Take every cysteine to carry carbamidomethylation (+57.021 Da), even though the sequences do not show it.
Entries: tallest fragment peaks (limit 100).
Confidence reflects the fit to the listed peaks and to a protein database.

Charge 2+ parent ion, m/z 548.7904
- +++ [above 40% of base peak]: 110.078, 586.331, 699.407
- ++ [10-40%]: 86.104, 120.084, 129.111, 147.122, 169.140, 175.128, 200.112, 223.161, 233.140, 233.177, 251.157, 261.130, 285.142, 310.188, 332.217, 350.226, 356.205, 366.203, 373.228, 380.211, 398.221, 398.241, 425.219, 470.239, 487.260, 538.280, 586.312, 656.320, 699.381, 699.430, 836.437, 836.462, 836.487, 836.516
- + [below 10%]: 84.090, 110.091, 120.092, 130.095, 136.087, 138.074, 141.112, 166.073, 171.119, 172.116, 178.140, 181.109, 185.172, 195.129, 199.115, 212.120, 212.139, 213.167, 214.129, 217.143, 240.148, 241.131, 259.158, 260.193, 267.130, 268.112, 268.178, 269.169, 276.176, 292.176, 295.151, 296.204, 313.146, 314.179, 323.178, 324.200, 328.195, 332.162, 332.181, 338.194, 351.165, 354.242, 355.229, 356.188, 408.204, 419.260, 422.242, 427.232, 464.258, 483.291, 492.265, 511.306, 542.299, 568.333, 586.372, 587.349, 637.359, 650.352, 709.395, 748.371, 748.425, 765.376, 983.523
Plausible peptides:
1) M[Oxidation]IAQVLDYK, probability 90%
Calculated monoisotopic mass: 1095.5634 Da | Explained intensity: 5% | Backbone bonds with an ion: 4 of 8 | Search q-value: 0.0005 | Taxon: Helicobacter pylori | Precursor neutral mass: 1095.566 Da | Order not fixed by the main ion series: M1-I2, L6-K9
What each peak is:
m/z 261.130: b2
m/z 332.162: b3
m/z 538.280: y4
m/z 637.359: y5
m/z 836.462: y7

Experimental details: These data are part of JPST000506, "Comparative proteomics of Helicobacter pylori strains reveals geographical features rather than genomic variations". Recorded for this sample: organism: Helicobacter pylori. The proteins underwent trypsin digestion.